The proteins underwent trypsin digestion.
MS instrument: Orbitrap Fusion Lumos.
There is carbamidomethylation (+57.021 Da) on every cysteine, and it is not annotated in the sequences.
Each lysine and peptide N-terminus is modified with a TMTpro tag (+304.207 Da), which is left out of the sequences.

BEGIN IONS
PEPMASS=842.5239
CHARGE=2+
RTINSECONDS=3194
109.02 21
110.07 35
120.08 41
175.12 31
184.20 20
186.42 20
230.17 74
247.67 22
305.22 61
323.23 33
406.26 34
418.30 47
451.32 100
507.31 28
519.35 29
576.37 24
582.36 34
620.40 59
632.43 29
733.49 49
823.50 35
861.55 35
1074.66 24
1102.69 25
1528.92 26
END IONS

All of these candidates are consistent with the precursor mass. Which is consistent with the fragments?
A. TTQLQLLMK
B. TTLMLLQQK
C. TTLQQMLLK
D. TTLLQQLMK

Selected: D, TTLLQQLMK. Matched b and y ions: 5 for A, 4 for B, 4 for C and 9 for D.

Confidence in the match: 0.99
Fragment annotation:
intact tag: 305.22
b1: 406.26
y1: 451.32
b2: 507.31
y2: 582.36
b3: 620.40
b4: 733.49
y4: 823.50
b5: 861.55
b7: 1102.69